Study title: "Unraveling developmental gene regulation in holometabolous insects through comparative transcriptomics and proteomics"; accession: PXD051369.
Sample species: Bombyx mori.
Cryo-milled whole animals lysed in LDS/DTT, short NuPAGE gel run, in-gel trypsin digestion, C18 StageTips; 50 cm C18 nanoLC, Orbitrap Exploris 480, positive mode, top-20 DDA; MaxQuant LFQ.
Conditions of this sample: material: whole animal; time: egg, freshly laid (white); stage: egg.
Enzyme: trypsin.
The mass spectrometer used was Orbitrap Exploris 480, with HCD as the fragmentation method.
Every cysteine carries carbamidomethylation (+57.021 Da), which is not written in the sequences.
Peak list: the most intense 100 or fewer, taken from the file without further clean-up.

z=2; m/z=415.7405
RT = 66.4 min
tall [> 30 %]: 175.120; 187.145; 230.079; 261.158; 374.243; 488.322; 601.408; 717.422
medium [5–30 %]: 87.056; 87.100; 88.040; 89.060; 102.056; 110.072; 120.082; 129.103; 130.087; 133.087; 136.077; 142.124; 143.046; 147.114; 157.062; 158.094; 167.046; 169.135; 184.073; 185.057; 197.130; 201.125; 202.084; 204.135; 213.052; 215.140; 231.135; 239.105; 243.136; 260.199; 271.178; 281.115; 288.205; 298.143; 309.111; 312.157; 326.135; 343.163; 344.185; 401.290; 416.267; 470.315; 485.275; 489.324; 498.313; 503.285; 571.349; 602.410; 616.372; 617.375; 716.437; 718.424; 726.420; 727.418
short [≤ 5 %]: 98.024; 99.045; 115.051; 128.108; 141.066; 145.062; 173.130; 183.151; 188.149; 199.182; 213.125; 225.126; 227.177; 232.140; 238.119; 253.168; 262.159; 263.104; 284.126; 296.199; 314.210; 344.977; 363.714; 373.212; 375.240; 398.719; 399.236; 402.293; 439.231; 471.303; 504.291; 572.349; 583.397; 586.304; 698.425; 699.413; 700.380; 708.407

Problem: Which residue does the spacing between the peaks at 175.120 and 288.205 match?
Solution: The interval measures 113.085 and matches leucine or isoleucine (L/I), residue mass 113.084.

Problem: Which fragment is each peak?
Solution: 175.120 -> y1; 288.205 -> y2; 401.290 -> y3; 488.322 -> y4; 601.408 -> y5; 716.437 -> y6; 230.079 -> b2; 343.163 -> b3; 158.094 -> y1-NH3; 271.178 -> y2-NH3; 470.315 -> y4-H2O; 583.397 -> y5-H2O; 698.425 -> y6-H2O; 699.413 -> y6-NH3; 213.052 -> b2-NH3; 326.135 -> b3-NH3; 87.056 -> a1; 202.084 -> a2; 296.199 -> internal LSL-H2O; 314.210 -> internal LSL; 88.040 -> imm D; 402.293 -> y3 13C; 489.324 -> y4 13C; 602.410 -> y5 13C

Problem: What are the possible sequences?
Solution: NDLSLLR
Reliability: 0.90

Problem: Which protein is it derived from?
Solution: Serine protease nudel (692672, A0A8R2C6P3), residues 722 to 728 (other genes whose proteins hold it: 2).